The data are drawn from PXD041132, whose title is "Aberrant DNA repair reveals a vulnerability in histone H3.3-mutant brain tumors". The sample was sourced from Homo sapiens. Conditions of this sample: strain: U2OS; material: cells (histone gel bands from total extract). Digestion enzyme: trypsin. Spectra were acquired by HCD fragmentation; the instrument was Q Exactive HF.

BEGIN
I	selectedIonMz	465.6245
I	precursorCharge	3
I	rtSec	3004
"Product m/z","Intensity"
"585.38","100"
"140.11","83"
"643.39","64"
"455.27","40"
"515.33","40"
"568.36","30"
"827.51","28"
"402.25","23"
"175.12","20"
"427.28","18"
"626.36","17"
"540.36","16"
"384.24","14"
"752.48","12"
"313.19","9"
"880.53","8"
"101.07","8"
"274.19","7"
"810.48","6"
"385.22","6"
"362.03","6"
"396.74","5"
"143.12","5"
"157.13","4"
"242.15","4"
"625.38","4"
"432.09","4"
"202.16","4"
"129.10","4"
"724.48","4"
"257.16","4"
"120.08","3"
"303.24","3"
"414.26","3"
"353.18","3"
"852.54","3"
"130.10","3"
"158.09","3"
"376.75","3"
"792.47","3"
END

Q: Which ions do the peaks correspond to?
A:
* 175.12 = y1+ +R
* 274.19 = y2+ +V
* 402.25 = y3+ +Q
* 515.33 = y4+ +L
* 643.39 = y5+ +Q
* 827.51 = y6+ +K(+56.03)
* 414.26 = y6++
* 384.24 = b3+ +RIN
* 455.27 = b4+ +A
* 568.36 = b5+ +L
* 752.48 = b6+ +K(+56.03)
* 376.75 = b6++
* 880.53 = b7+ +Q
* 158.09 = y1-NH3+
* 257.16 = y2-NH3+
* 385.22 = y3-NH3+
* 626.36 = y5-NH3+
* 810.48 = y6-NH3+
* 427.28 = a4+
* 540.36 = a5+
* 724.48 = a6+
* 242.15 = int. QL
* 313.19 = int. K(+56.03)Q
* 101.07 = immonium Q

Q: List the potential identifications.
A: RINALK(+56.03)QLQVR
Match confidence: 90%

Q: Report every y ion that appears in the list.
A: y1, y2, y3, y4, y5 and y6.